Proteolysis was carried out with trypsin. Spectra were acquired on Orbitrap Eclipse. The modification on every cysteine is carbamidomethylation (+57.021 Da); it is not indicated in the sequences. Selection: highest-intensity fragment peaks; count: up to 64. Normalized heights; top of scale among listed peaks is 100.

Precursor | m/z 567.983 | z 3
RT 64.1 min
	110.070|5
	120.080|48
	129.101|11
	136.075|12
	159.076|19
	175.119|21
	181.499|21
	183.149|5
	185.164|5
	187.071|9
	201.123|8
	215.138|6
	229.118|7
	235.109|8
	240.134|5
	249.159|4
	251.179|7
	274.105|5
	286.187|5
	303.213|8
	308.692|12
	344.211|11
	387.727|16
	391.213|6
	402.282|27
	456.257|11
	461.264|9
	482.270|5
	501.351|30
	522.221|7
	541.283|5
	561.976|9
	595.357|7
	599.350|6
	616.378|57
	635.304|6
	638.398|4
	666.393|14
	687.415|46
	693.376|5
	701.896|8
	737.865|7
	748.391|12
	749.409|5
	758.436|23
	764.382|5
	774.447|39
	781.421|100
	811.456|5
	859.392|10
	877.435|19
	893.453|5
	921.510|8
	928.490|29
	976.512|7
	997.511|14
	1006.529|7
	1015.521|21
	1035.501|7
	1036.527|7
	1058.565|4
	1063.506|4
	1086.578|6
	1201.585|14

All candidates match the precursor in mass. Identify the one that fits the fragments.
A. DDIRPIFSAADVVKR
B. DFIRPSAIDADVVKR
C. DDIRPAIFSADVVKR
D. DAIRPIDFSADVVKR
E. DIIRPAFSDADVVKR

Answer: D

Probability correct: 0.99
Peaks accounted for: 120.080: immonium F, 159.076: a2, 175.119: y1, 187.071: b2, 201.123: int. ID-CO, 229.118: int. ID, 235.109: int. FS, 251.179: y4++, 274.105: int. SAD, 286.187: y2-NH3, 303.213: y2, 308.692: y5++, 344.211: y6++, 387.727: y7++, 391.213: b7++, 402.282: y3, 456.257: b4, 461.264: y8++, 482.270: int. RPID, 501.351: y4, 561.976: parent-H2O+++, 599.350: y5-NH3, 616.378: y5, 638.398: a6, 666.393: b6, 687.415: y6, 693.376: y12-NH3++, 701.896: y12++, 758.436: y13++, 774.447: y7, 781.421: b7, 921.510: y8, 928.490: b8, 997.511: b9-H2O, 1015.521: b9, 1201.585: b11